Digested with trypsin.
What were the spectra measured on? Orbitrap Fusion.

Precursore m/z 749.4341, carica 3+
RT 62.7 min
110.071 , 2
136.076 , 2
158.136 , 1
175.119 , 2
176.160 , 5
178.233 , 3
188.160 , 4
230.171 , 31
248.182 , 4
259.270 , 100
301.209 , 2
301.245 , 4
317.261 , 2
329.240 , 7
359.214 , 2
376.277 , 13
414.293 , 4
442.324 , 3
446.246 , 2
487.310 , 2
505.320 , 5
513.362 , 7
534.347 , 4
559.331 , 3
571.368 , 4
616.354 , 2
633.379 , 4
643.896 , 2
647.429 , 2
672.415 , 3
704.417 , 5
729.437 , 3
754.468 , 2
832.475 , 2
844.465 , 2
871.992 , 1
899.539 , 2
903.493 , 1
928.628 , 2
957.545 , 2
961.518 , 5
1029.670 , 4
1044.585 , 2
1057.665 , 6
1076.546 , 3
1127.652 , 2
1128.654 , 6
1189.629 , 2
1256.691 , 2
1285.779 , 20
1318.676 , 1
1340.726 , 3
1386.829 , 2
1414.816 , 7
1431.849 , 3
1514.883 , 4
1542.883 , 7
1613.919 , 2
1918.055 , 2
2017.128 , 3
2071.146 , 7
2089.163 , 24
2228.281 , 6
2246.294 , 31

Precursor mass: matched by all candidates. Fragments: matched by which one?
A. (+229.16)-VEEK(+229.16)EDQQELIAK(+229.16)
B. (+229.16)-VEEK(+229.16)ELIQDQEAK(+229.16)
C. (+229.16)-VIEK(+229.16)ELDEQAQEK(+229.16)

C fits best.

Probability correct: 99%
Interpreted peaks:
2246.294: precursor
230.171: cleaved tag
1285.779: b_7
376.277: y_1
1542.883: b_9
329.240: b_1
1414.816: b_8
1057.665: b_5
961.518: y_6
704.417: y_4
505.320: y_2
301.245: a_1
1029.670: a_5
633.379: y_3
571.368: b_3
1514.883: a_9
442.324: b_2
729.437: int(IEK(+229.16)E)
1076.546: y_7
1918.055: y_12
1189.629: y_8
832.475: y_5
616.354: y_3-17
1613.919: b_10
487.310: y_2-18
928.628: b_4
1386.829: a_8
1318.676: y_9